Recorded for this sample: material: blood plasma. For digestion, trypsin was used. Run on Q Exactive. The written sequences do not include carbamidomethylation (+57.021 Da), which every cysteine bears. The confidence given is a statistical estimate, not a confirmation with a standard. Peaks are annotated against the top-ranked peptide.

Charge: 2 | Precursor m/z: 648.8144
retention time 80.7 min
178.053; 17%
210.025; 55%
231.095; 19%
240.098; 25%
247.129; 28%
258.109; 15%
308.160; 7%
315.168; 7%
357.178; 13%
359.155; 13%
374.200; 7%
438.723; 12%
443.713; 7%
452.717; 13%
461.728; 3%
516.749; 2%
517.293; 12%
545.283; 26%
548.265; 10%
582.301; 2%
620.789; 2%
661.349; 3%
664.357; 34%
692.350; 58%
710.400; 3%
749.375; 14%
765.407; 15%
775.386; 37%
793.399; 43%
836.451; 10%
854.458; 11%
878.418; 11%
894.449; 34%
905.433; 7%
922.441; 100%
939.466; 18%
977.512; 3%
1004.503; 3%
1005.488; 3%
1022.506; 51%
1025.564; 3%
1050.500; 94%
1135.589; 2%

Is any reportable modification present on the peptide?
No, nothing to report.

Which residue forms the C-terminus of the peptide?
Aspartate, i.e. D.

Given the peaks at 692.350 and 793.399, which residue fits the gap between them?
The distance between the peaks is 101.049, which fits the residue mass of threonine (T), 101.048.

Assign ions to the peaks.
- 231.095: internal TE
- 240.098: internal EQ-H2O
- 247.129: y2
- 258.109: internal EQ
- 357.178: y3-H2O
- 359.155: internal TEQ
- 452.717: b7-H2O++
- 461.728: b7++
- 516.749: b8-H2O++
- 545.283: b4
- 582.301: b9++
- 664.357: a5
- 692.350: b5
- 765.407: a6
- 775.386: b6-H2O
- 793.399: b6
- 894.449: a7
- 922.441: b7
- 1022.506: a8
- 1050.500: b8

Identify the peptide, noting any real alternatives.
1. TRTWFTEQLD (prob. 99%)

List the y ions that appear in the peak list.
y2.